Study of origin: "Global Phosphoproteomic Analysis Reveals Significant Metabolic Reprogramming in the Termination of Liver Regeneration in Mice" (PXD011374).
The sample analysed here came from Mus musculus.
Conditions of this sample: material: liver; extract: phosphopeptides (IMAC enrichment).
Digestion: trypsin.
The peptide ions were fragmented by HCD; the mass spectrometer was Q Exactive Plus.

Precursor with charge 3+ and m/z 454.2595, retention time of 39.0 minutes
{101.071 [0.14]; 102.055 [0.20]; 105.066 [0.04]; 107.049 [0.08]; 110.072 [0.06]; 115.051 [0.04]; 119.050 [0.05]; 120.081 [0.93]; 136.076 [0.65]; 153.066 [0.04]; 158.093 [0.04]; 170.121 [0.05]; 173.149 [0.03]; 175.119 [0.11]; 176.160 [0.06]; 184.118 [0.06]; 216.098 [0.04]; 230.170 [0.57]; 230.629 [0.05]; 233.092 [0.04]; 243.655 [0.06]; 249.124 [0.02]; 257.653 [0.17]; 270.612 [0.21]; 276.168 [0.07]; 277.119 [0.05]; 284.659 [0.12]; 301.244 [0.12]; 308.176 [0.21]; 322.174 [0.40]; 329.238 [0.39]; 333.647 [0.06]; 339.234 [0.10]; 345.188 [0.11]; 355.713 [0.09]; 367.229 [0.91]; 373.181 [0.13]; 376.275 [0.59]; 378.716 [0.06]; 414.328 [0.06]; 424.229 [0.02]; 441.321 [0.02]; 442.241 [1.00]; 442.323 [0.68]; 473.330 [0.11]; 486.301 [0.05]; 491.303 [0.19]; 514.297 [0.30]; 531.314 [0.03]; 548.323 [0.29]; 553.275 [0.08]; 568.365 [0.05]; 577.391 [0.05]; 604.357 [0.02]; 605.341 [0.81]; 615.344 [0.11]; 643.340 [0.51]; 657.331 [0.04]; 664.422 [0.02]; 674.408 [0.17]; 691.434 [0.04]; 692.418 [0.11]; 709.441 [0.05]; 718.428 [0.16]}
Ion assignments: 102.055 imm E, 110.072 imm H, 115.051 int GG, 120.081 imm F, 184.118 b1++, 230.170 intact tag, 249.124 int FE-CO, 257.653 b2++, 277.119 int FE, 322.174 b3++, 339.234 a1, 367.229 b1, 376.275 y1, 378.716 b4++, 486.301 a2, 491.303 y2, 514.297 b2, 548.323 y3, 605.341 y4, 615.344 a3, 643.340 b3, 718.428 y5
Possible peptides:
1. [TMT6plex]-HFELGGDK[TMT6plex] | 99%
Chemical formula: C56[13C]8H99N13[15N]2O17
Monoisotopic mass: 1359.7552 Da
Mass error: +1.0 ppm
Explained intensity: 54%
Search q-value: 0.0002